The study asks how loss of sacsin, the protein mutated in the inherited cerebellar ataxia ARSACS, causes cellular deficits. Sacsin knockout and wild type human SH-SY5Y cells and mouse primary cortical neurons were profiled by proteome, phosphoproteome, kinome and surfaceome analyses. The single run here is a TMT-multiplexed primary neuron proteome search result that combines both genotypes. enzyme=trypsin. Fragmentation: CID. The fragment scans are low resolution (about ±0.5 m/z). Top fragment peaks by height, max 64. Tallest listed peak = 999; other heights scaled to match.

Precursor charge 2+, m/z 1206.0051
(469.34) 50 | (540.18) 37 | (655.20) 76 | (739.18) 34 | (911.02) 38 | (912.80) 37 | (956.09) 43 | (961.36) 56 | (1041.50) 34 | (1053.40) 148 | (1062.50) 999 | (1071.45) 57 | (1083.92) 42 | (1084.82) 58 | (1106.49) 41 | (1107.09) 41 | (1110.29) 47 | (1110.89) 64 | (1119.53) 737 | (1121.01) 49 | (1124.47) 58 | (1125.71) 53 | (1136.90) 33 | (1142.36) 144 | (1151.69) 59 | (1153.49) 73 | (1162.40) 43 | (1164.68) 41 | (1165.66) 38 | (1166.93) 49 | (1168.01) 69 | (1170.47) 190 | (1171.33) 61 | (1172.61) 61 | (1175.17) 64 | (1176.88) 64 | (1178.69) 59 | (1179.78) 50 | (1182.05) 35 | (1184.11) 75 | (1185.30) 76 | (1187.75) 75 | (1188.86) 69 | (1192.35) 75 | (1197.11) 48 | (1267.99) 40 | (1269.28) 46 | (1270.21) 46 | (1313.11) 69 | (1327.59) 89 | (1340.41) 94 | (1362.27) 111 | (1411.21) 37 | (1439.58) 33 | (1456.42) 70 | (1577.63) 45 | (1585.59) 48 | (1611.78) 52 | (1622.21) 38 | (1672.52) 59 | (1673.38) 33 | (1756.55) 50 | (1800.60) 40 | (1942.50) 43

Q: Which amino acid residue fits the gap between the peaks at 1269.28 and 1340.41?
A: Between the peaks lies a gap of 71.13, matching alanine (A), for which the residue mass is 71.04.

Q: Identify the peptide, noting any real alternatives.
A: [Acetyl]-MNPPEGASEEGGAADSDVDAFFR - secure, 99%

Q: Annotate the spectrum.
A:
540.18  y4
655.20  y5
739.18  b7
1053.40  y9-H2O or y21-H2O²⁺
1062.50  y21²⁺
1071.45  y9
1119.53  y22²⁺
1142.36  y10
1170.47  a12
1269.28  b13
1270.21  b13 isotope
1327.59  y13
1340.41  b14
1439.58  y14-NH3
1456.42  y14
1585.59  y15
1672.52  y16
1673.38  y16 isotope
1756.55  b18
1800.60  y18
1942.50  b20

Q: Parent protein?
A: Isoform 7 of Kalirin (Kalrn, A2CG49-7), residues 1 to 23.